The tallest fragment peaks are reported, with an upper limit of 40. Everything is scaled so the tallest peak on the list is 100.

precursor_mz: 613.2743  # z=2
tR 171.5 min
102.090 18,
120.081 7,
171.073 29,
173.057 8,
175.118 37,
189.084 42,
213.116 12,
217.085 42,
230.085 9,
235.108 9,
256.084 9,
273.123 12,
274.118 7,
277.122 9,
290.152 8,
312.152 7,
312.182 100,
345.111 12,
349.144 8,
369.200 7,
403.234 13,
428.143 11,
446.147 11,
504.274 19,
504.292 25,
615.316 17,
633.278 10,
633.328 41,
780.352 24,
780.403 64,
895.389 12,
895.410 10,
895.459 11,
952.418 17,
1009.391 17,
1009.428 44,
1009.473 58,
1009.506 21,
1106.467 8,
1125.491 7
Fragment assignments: 175.12: y1 +R; 290.15: y2 +D; 403.23: y3 +L; 504.27: y4 +T; 633.33: y5 +E; 780.40: y6 +F; 895.41: y7 +D; 952.42: y8 +G; 1009.47: y9 +G; 217.09: b2 +TD; 446.15: b5 +GGD; 273.12: y2-NH3; 615.32: y5-H2O; 1106.47: y10-H2O; 256.08: b3-H2O; 428.14: b5-H2O; 189.08: a2; 173.06: internal DG; 277.12: internal FE; 345.11: internal DGGD; 120.08: immonium F
Rank 1: TDGGDFETLDR (confidence 0.99)
Modifications: none | Formula: C50H76N14O22 | Mass error: +6.7 ppm | Explained intensity: 55% | Cleavages seen: 9 of 10 | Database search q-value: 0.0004 | Source protein: Mucin-5B-like (LOC121393064, A0A1L8GD65) | Species: Xenopus laevis

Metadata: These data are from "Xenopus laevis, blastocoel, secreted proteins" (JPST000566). The sample was obtained from Xenopus laevis. The digestion used trypsin.